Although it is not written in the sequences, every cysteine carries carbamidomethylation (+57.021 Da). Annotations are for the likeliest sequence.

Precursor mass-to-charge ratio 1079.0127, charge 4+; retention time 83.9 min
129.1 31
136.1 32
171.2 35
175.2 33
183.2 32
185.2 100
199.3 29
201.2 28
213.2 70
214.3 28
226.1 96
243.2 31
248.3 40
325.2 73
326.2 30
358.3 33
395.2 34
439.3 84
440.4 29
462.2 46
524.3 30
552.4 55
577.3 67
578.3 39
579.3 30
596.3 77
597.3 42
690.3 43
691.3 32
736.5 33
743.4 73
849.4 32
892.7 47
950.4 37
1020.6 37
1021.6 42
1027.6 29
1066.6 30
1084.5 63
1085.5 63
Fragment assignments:
ion	m/z
a2	185.2
y5	596.3
y6	743.4
b2	213.2
y10	1084.5
y2	248.3
b9	950.4
y3	395.2
b7	736.5
imm. Y	136.1
b8	849.4
y1-18	129.1
y10-18	1066.6
b10-18^2+	524.3
y9	1027.6
Best match: VILTGDHITDSTSSQDEYNQPQVNISLDSAGGNIM[Oxidation]SNFTK
Reliability: fairly high
Elemental formula: C181H286N50O70S
Precursor mass error: +3.2 ppm
Explained intensity: 39%
Backbone bonds with an ion: 10 of 39
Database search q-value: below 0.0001
Observed mass: 4312.022 Da
Order not fixed by the main ion series: V1-I2, L3-H7, D10-A30, G32-I34, S36-N37, T39-K40

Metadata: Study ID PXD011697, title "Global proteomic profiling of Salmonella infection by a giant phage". Species: Salmonella phage SPN3US. Sample details: material: cells; medium: M9CA medium with glucose. Digestion enzyme: trypsin. The instrument in this experiment was Orbitrap Fusion Lumos. Fragment tolerance: 0.5 m/z.